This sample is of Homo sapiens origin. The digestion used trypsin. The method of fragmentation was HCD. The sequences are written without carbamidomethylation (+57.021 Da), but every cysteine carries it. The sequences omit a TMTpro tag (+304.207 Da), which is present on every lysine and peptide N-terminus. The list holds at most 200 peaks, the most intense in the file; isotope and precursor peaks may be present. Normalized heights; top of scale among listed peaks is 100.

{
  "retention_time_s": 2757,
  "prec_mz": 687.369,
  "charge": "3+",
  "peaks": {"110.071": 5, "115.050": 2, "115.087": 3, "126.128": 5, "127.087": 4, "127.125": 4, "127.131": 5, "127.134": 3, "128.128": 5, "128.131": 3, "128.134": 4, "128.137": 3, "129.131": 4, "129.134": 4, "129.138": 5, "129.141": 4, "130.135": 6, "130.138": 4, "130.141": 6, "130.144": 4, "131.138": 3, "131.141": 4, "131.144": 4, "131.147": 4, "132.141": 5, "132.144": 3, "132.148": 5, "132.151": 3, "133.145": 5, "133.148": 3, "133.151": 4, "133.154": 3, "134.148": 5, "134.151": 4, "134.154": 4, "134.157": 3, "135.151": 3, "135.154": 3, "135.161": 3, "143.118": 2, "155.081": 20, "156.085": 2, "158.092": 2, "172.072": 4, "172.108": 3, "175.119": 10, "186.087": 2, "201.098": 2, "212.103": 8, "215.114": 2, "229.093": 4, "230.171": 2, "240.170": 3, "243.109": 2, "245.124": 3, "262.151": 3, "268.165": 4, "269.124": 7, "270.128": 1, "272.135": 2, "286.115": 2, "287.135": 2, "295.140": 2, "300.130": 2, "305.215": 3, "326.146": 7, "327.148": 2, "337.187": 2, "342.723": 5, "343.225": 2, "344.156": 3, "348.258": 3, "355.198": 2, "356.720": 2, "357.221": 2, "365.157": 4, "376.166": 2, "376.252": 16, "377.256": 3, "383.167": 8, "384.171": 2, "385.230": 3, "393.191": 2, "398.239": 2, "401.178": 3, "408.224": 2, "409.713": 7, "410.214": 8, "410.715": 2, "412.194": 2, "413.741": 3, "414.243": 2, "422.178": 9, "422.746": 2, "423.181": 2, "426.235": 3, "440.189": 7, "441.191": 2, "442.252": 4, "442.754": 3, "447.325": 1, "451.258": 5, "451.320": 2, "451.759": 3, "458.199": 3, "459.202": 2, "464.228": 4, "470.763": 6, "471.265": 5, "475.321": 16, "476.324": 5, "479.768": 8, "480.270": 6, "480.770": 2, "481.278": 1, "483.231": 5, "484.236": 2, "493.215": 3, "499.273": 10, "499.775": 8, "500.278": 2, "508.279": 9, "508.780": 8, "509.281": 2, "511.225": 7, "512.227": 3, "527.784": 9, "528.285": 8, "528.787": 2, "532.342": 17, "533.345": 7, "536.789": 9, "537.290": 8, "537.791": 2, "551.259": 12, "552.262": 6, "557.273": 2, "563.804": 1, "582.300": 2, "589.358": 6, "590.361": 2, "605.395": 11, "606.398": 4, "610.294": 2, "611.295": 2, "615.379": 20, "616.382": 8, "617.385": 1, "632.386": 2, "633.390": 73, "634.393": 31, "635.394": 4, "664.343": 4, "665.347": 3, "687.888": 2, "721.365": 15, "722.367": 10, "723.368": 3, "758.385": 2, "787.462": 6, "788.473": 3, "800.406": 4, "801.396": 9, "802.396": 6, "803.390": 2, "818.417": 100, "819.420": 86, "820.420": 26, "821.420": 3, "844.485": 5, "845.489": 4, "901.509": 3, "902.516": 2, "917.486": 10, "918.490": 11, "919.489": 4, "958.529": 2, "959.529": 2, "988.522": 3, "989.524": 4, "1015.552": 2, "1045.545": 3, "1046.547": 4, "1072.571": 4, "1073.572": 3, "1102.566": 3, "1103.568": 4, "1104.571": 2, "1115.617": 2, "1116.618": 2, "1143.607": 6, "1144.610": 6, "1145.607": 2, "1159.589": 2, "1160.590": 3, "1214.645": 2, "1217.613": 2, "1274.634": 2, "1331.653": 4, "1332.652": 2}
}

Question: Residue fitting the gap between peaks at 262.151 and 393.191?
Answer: Gap of 131.040 observed, consistent with residue mass 131.040 for methionine (M).

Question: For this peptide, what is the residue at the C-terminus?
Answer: R = arginine.

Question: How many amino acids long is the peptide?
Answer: 21 residues long.

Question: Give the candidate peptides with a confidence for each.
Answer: AVGTPGGGGGGAVPGISAMSR - 99%

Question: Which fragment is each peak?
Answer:
115.050 int GG
126.128 tag reporter
127.087 int PG-CO
127.125 tag reporter
127.131 tag reporter
127.134 tag reporter
128.128 tag reporter
128.131 tag reporter
128.134 tag reporter
128.137 tag reporter
129.131 tag reporter
129.134 tag reporter
129.138 tag reporter
129.141 tag reporter
130.135 tag reporter
130.138 tag reporter
130.141 tag reporter
130.144 tag reporter
131.138 tag reporter
131.141 tag reporter
131.144 tag reporter
131.147 tag reporter
132.141 tag reporter
132.144 tag reporter
132.148 tag reporter
132.151 tag reporter
133.145 tag reporter
133.148 tag reporter
133.151 tag reporter
133.154 tag reporter
134.148 tag reporter
134.151 tag reporter
134.154 tag reporter
134.157 tag reporter
135.151 tag reporter
135.154 tag reporter
135.161 tag reporter
155.081 int PG
156.085 int PG M+1
158.092 y1-NH3
172.072 int GGG
175.119 y1
186.087 int GGA
212.103 int PGG
229.093 int GGGG
243.109 int GGGA
245.124 y2-NH3
262.151 y2
268.165 int AVP
269.124 int PGGG
270.128 int PGGG M+1
305.215 whole tag
326.146 int PGGGG
327.148 int PGGGG M+1
348.258 a1
355.198 int VGTP
376.166 y3-NH3
376.252 b1
377.256 b1 M+1
383.167 int PGGGGG
384.171 int PGGGGG M+1
393.191 y3
409.713 y8^2
410.214 y8^2 M+1
410.715 y8^2 M+2
426.235 int PGISA
447.325 a2
464.228 y4
475.321 b2
476.324 b2 M+1
532.342 b3
533.345 b3 M+1
551.259 y5
552.262 y5 M+1
557.273 int PGISAM
605.395 a4
606.398 a4 M+1
615.379 b4-H2O
616.382 b4-H2O M+1
617.385 b4-H2O M+2
633.390 b4
634.393 b4 M+1
635.394 b4 M+2
664.343 y6
665.347 y6 M+1
721.365 y7
722.367 y7 M+1
723.368 y7 M+2
787.462 b6
800.406 y8-H2O
801.396 y8-NH3
802.396 y8-NH3 M+1
818.417 y8
819.420 y8 M+1
820.420 y8 M+2
821.420 y8 M+3
844.485 b7
845.489 b7 M+1
901.509 b8
902.516 b8 M+1
917.486 y9
918.490 y9 M+1
919.489 y9 M+2
958.529 b9
959.529 b9 M+1
988.522 y10
989.524 y10 M+1
1015.552 b10
1045.545 y11
1046.547 y11 M+1
1072.571 b11
1073.572 b11 M+1
1102.566 y12
1115.617 a12
1143.607 b12
1144.610 b12 M+1
1145.607 b12 M+2
1159.589 y13